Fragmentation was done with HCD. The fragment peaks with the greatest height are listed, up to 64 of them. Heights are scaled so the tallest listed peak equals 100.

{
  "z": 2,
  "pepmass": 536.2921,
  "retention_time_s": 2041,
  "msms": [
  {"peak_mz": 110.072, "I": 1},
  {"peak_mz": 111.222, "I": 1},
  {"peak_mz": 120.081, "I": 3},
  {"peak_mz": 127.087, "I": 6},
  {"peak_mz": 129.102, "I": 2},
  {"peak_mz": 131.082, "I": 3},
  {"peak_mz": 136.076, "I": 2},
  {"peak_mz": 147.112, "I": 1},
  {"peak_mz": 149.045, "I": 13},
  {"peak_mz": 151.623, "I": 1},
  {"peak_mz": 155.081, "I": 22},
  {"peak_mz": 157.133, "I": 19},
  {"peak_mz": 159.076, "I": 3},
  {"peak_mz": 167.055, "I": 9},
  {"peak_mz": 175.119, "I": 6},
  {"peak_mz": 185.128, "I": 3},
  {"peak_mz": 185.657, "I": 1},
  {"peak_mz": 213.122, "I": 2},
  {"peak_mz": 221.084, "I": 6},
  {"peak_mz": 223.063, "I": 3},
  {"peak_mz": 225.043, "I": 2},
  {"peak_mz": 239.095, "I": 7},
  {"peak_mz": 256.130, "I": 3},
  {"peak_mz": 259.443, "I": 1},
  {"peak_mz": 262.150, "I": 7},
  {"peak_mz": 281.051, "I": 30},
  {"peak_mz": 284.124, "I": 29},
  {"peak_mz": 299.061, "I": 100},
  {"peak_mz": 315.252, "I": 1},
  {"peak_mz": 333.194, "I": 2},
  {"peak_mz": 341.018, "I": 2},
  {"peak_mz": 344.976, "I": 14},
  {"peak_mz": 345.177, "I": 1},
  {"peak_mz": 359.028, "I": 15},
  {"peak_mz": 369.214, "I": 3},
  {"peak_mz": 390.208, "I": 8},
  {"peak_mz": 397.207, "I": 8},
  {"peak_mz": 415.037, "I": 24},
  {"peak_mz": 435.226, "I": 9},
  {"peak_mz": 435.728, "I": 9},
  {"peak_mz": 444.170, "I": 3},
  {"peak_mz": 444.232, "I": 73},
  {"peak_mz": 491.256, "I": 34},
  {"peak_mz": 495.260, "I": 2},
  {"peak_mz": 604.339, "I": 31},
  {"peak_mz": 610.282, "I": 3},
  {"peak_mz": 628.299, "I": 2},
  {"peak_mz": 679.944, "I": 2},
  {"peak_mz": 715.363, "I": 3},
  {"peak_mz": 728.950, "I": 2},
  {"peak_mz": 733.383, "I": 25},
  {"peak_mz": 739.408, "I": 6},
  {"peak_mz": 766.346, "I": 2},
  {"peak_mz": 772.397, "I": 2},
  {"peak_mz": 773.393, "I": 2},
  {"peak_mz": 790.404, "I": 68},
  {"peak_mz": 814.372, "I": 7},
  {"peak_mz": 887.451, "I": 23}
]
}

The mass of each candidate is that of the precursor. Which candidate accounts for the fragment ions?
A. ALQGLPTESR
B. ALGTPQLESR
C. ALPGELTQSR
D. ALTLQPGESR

(C)

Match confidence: high
Fragment annotation:
* 127.087 = internal-PG-CO
* 155.081 = internal-PG
* 157.133 = a2
* 175.119 = y1
* 185.128 = b2
* 262.150 = y2
* 284.124 = internal-PGE
* 390.208 = y3
* 397.207 = internal-LPGE
* 435.226 = y8-H2O^2+
* 435.728 = y8-H2O^2+ isotope
* 444.232 = y8^2+
* 491.256 = y4
* 604.339 = y5
* 733.383 = y6
* 772.397 = y7-H2O
* 790.404 = y7
* 887.451 = y8